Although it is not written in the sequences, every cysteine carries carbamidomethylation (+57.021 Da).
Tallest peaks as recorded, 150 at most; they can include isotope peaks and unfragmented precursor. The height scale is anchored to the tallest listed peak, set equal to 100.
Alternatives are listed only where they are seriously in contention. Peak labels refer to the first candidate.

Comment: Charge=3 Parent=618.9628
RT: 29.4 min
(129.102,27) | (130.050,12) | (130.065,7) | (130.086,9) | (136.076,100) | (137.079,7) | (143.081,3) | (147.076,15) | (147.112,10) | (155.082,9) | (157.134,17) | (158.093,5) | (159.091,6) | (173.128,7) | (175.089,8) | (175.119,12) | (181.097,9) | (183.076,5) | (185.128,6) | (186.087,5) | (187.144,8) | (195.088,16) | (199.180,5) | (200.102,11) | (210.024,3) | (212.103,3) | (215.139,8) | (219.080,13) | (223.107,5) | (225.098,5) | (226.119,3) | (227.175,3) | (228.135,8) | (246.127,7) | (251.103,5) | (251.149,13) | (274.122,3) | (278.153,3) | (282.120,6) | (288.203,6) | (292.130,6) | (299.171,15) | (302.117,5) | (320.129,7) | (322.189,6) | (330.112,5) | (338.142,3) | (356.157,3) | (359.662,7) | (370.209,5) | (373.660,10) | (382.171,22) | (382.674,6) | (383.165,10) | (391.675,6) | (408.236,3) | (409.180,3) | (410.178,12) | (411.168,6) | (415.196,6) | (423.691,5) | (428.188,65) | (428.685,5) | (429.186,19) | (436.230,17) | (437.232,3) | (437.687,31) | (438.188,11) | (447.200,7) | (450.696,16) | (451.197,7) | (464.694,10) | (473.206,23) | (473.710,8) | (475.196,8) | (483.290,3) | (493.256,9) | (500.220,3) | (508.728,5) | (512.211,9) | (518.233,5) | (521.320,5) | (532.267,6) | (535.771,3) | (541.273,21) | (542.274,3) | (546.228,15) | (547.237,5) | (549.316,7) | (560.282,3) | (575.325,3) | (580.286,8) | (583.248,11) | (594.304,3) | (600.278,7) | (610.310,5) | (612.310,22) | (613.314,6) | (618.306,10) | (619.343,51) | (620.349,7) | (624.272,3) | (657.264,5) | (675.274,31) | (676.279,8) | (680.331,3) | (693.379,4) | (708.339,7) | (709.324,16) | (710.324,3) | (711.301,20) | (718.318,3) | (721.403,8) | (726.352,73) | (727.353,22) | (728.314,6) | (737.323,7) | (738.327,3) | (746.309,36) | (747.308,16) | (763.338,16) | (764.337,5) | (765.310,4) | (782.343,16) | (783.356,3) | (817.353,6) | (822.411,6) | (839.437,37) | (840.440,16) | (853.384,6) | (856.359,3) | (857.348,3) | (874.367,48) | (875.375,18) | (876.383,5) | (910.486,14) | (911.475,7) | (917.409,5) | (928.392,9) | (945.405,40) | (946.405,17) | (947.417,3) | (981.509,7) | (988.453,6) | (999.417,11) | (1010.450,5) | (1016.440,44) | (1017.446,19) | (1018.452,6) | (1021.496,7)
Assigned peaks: {"147.076": "y1 +Q", "428.188": "y4 +HGS", "541.273": "y5 +L", "612.310": "y6 +A", "726.352": "y7 +N", "839.437": "y8 +I", "981.509": "y10 +AA", "251.103": "b2 +YS", "475.196": "b4 +SH", "546.228": "b5 +A", "675.274": "b6 +E", "338.142": "b6^2", "746.309": "b7 +A", "373.660": "b7^2", "874.367": "b8 +Q", "437.687": "b8^2", "945.405": "b9 +A", "473.206": "b9^2", "1016.440": "b10 +A", "508.728": "b10^2", "130.050": "y1-NH3", "410.178": "y4-H2O", "594.304": "y6-H2O", "708.339": "y7-H2O", "709.324": "y7-NH3", "822.411": "y8-NH3", "657.264": "b6-H2O", "856.359": "b8-H2O", "857.348": "b8-NH3", "464.694": "b9-NH3^2", "999.417": "b10-NH3", "223.107": "a2", "447.200": "a4", "518.233": "a5", "718.318": "a7", "917.409": "a9", "988.453": "a10", "143.081": "internal-AA", "157.134": "internal-AI-CO", "158.093": "internal-NA-CO", "185.128": "internal-AI", "186.087": "internal-NA", "195.088": "internal-HG", "200.102": "internal-AQ", "225.098": "internal-SH", "228.135": "internal-IN", "251.149": "internal-LH", "282.120": "internal-HGS", "299.171": "internal-AIN", "322.189": "internal-ALH", "370.209": "internal-AAIN", "383.165": "internal-SSHA", "409.180": "internal-HAEA", "436.230": "internal-NALH", "136.076": "imm(Y)", "137.079": "imm(Y) 13C", "437.232": "internal-NALH 13C", "438.188": "b8^2 13C", "473.710": "b9^2 13C", "542.274": "y5 13C", "547.237": "b5 13C", "613.314": "y6 13C", "676.279": "b6 13C", "710.324": "y7-NH3 13C", "727.353": "y7 13C", "747.308": "b7 13C", "840.440": "y8 13C", "875.375": "b8 13C", "876.383": "b8 13C2", "946.405": "b9 13C", "1017.446": "b10 13C", "1018.452": "b10 13C2"}
Leading candidate: YSSHAEAQAAINALHGSQ
Posterior probability: 99%
Formula: C78H119N25O28
Theoretical neutral mass: 1853.8656 Da
Share of listed intensity explained: 64%
Backbone bonds with an ion: 13 of 17
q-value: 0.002
Protein match: CUGBP Elav-like family member 4 (CELF4, Q9BZC1)
Position in protein: 199-216
Observed mass: 1853.867 Da
Residues the ladder does not order: Y1-S2, S3-H4, H15-S17

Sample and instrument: The specimen is from Homo sapiens. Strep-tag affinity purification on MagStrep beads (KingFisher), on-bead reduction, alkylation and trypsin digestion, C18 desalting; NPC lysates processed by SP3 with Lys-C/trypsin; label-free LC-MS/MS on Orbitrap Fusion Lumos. Conditions of this sample: method: Orbitrap Fusion Lumos, label-free. Protease for the digest: trypsin. Acquired with HCD fragmentation.